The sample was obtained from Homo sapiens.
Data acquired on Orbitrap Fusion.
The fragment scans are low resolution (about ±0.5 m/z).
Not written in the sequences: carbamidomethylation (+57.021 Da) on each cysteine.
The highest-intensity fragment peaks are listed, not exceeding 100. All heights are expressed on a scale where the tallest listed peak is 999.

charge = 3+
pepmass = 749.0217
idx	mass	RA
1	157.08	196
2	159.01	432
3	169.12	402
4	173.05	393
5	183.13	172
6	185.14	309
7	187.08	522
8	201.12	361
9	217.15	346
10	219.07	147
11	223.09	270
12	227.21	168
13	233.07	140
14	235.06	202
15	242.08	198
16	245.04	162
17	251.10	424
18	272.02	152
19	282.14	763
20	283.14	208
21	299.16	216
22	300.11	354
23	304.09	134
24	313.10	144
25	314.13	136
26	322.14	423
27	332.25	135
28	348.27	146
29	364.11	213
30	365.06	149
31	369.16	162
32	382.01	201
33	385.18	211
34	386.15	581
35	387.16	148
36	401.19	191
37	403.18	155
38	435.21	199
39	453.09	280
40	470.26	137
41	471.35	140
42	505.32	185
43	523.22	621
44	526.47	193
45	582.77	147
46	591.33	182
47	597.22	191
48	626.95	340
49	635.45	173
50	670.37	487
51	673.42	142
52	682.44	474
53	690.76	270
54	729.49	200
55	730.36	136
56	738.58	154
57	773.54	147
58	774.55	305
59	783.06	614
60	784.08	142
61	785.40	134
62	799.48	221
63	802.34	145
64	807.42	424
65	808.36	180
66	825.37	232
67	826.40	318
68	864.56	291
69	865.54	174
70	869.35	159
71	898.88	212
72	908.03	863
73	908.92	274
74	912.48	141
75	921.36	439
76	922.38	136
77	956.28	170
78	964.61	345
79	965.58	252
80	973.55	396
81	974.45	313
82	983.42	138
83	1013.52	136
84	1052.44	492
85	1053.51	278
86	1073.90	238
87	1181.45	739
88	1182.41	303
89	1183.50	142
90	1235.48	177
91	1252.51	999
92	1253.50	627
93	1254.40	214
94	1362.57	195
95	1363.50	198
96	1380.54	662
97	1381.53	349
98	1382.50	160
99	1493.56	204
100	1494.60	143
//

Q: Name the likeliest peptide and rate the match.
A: VSIMSYALQAEMNHFHSNR[Label:13C(6)15N(4)] 99%

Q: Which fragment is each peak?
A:
* 185.14 = y1 +R[Label:13C(6)15N(4)]
* 299.16 = y2 +N
* 386.15 = y3 +S
* 523.22 = y4 +H
* 670.37 = y5 +F
* 807.42 = y6 +H
* 921.36 = y7 +N
* 1052.44 = y8 +M
* 1181.45 = y9 +E
* 591.33 = y9^2
* 1252.51 = y10 +A
* 626.95 = y10^2
* 1380.54 = y11 +Q
* 690.76 = y11^2
* 1493.56 = y12 +L
* 783.06 = y13^2 +A
* 864.56 = y14^2 +Y
* 908.03 = y15^2 +S
* 973.55 = y16^2 +M
* 187.08 = b2 +VS
* 300.11 = b3 +I
* 597.22 = b11^2
* 369.16 = y3-17
* 1235.48 = y10-17
* 1362.57 = y11-18
* 1363.50 = y11-17
* 159.01 = a2
* 403.18 = a4
* 282.14 = b3-18 or y2-17
* 387.16 = y3 M+1
* 808.36 = y6 M+1
* 922.38 = y7 M+1
* 1053.51 = y8 M+1
* 1182.41 = y9 M+1
* 1253.50 = y10 M+1
* 1381.53 = y11 M+1
* 1494.60 = y12 M+1

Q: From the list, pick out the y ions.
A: y1, y2, y3, y4, y5, y6, y7, y8, y9, y10, y11, y12, y13, y14, y15 and y16.

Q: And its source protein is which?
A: Sorting nexin-9 (SNX9, Q9Y5X1), residues 541 to 559.

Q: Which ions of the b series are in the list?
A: b2, b3 and b11.

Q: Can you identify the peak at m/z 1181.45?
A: m/z 1181.45 is identified as y9, representing the last 9 residues (EMNHFHSNR), charge 1+.